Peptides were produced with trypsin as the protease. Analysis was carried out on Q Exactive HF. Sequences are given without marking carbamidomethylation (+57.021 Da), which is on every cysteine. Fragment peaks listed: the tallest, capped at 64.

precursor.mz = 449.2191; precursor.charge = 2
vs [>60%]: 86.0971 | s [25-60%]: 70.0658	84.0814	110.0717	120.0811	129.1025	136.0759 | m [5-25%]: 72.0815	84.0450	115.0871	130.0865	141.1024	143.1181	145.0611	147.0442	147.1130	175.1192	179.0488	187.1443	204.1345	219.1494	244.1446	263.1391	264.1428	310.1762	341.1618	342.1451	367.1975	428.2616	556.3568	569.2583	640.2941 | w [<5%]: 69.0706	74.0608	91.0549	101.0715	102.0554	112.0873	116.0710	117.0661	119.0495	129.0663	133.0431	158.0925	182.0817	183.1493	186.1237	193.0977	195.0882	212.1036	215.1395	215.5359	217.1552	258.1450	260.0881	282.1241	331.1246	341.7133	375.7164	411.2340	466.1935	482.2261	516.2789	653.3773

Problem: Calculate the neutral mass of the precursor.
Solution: In daltons, 896.424, from (m/z − 1.00728) × 2.

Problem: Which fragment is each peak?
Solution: imm K-17 84.0814, imm L/I 86.0971, a2 117.0661, y1-18 129.1025, y1-17 130.0865, imm Y 136.0759, b2 145.0611, y1 147.1130, b3 258.1450, internal-SDG 260.0881, y2 310.1762, internal-ASDG 331.1246, y3 367.1975, y4 482.2261, y5 569.2583, y6 640.2941

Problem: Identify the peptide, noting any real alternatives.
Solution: SGIASDGYK
P(correct): 0.99

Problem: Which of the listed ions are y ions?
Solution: y1, y2, y3, y4, y5 and y6.